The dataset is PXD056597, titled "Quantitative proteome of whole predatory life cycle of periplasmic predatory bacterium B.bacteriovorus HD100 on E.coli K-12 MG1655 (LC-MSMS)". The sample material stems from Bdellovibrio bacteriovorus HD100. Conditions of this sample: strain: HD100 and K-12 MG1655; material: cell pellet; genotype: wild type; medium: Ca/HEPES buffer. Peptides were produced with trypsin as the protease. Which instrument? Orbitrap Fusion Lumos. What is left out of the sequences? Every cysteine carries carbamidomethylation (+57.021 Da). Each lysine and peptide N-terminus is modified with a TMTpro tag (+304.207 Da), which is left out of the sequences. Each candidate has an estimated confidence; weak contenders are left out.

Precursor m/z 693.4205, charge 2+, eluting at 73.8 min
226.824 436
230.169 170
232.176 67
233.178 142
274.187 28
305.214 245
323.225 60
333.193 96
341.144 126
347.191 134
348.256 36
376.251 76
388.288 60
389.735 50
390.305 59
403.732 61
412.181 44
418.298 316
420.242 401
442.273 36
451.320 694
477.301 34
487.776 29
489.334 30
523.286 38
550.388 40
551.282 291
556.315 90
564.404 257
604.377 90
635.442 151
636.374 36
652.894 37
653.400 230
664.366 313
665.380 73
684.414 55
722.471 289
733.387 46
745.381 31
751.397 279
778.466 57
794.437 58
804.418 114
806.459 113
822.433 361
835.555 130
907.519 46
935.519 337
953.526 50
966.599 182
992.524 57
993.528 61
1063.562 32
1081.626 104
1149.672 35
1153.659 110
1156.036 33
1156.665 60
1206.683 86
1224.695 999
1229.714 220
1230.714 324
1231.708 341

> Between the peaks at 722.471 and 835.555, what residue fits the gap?
A gap of 113.084 fits leucine or isoleucine (L/I), residue mass 113.084.

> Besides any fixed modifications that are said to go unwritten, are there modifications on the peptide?
No modification to report.

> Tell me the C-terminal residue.
Lysine, symbol K.

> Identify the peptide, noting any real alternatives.
DMLSALK
Estimated probability: 0.99

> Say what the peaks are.
cleaved tag at 305.214, b1 at 420.242, y1 at 451.320, a2 at 523.286, b2 at 551.282, y2 at 564.404, y3 at 635.442, a3 at 636.374, b3 at 664.366, p-H2O^2 at 684.414, y4 at 722.471, b4-H2O at 733.387, b4 at 751.397, a5 at 794.437, b5-H2O at 804.418, b5 at 822.433, y5 at 835.555, a6 at 907.519, b6 at 935.519, y6 at 966.599